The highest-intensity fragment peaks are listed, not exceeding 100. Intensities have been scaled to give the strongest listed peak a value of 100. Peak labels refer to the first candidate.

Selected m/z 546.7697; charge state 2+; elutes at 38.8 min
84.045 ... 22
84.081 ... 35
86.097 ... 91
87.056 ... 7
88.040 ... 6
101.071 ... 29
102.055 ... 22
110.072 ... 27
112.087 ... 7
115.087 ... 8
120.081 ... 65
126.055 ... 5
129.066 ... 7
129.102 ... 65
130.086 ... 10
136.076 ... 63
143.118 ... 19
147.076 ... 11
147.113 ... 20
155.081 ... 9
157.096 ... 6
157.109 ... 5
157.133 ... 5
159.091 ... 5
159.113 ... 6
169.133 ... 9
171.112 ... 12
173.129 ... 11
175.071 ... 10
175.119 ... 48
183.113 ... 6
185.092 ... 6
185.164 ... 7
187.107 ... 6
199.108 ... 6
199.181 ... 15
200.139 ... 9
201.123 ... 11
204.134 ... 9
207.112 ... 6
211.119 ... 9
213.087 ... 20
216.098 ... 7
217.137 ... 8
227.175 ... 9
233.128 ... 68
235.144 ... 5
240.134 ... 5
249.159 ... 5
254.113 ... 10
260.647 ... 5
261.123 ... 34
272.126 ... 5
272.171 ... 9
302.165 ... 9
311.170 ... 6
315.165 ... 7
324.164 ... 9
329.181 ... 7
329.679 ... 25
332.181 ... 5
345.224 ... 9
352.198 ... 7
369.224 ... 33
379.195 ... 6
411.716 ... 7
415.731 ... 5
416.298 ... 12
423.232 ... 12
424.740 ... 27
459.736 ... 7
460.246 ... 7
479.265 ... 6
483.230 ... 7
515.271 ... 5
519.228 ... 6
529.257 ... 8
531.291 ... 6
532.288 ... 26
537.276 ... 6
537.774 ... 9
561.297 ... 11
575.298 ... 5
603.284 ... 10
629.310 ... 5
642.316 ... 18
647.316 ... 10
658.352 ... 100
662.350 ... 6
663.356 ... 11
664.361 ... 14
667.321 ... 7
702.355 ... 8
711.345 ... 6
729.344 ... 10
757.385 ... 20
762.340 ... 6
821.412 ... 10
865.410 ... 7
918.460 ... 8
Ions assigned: y1 +R at 175.119; y3 +VA at 345.224; y4 +D at 460.246; y5 +T at 561.297; y6 +P at 658.352; y6^2+ at 329.679; y7 +Y at 821.412; y8 +P at 918.460; y8^2+ at 459.736; b2 +SS at 175.071; b3 +P at 272.126; y1-H2O at 157.109; b3-H2O at 254.113; a2 at 147.076; immonium D at 88.040; immonium R-NH3 at 112.087; immonium Y at 136.076
Shortlist:
#1 SSPYPTDVAR: 99%
Modifications: none | Formula: C47H73N13O17 | Calculated monoisotopic mass: 1091.5247 Da | Order taken from the database: V8-A9

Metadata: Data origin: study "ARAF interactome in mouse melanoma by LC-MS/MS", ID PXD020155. The origin of the sample is Mus musculus. Experimental condition: strain: NRAS-mutated mouse melanoma cells; material: cultured melanoma cells; medium: HAM F-12 with 10% fetal bovine serum; extract: anti-ARAF immunoprecipitation, on-bead tryptic digest. The digesting enzyme was trypsin. Instrument: Q Exactive HF-X, HCD.